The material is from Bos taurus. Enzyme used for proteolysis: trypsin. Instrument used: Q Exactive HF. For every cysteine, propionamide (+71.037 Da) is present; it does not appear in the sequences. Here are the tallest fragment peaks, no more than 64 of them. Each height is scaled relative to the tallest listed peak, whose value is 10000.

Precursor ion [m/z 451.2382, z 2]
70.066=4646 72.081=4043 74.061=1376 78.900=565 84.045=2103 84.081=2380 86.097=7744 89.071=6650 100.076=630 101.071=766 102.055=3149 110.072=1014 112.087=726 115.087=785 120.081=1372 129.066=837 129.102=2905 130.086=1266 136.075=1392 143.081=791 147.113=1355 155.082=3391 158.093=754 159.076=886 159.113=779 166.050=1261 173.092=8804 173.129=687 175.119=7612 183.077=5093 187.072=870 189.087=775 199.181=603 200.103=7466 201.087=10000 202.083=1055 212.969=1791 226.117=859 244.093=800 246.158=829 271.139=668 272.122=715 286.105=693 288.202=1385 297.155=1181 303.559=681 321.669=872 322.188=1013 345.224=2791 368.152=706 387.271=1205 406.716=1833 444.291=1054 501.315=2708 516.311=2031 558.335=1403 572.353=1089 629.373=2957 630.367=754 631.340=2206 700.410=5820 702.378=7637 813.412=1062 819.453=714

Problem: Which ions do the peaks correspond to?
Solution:
72.081 V immonium
84.045 E-H2O immonium
86.097 L/I immonium
101.071 Q immonium
102.055 E immonium
112.087 R-NH3 immonium
158.093 y1-NH3
175.119 y1
183.077 b2-NH3
200.103 b2
271.139 b3
288.202 y2
368.152 b4-H2O
387.271 y3
406.716 y7-H2O++
516.311 y4
631.340 y5
702.378 y6
813.412 y7-NH3

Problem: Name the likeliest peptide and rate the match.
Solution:
1) AQADEVLR (confidence 90%)

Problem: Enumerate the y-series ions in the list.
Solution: y1, y2, y3, y4, y5 and y6.

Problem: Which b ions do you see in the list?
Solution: b2 and b3.

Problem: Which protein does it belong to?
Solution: Periplakin (PPL, F1N2K8), residues 1117 to 1124.